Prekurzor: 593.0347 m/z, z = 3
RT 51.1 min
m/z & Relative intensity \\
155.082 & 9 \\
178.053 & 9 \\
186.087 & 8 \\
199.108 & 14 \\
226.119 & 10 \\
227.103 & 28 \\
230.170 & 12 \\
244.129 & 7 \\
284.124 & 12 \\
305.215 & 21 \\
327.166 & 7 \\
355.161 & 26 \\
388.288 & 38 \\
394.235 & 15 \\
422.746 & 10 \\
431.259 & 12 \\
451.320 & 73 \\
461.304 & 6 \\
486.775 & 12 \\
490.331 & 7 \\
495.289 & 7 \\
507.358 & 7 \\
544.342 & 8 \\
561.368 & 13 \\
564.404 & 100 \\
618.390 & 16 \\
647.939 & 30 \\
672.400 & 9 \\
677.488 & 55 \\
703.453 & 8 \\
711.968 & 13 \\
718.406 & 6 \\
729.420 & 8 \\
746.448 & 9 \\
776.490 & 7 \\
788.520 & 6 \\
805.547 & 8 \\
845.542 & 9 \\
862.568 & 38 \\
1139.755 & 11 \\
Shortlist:
  AGPEQK(tmtpro)GQIIK(tmtpro)	99%
PTMs: a TMTpro tag on K6 and a TMTpro tag on K11 | Formula: C67[13C]14H139N17[15N]4O22 | Calculated monoisotopic mass: 1776.0755 Da | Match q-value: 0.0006 | Protein's organism: Mus musculus | Neutral mass: 1776.082 Da | Order taken from the database: A1-P3
Marked peaks: 155.082: int. GP, 186.087: int. GQ, 199.108: int. PE-CO, 226.119: b3, 227.103: int. PE, 284.124: int. GPE, 305.215: whole tag, 327.166: a4, 355.161: b4, 451.320: y1, 486.775: b7++, 490.331: int. K(tmtpro)G, 561.368: int. QK(tmtpro), 564.404: y2, 618.390: int. QK(tmtpro)G, 647.939: y6++, 677.488: y3, 703.453: y7-NH3++, 711.968: y7++, 746.448: int. QK(tmtpro)GQ, 776.490: y8++, 788.520: y4-NH3, 805.547: y4, 845.542: y5-NH3, 862.568: y5

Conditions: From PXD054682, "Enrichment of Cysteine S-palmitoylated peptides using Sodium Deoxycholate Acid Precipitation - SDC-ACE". The study's record names Acyrthosiphon pisum and Mus musculus. Sample conditions: material: tissue membrane protein fraction (pooled TMT mix of six tissues); tmt channels: kidney, heart, brain, liver, brown adipose tissue, white adipose tissue (2 replicates each), tissue mixture; extract: SDC-ACE enriched de-palmitoylated peptides; method: TMTpro labelling, high pH RP fractionation, Orbitrap Exploris 480, HCD; fraction: high pH fraction 04. Proteins were subjected to digestion with trypsin. The data were collected using HCD fragmentation.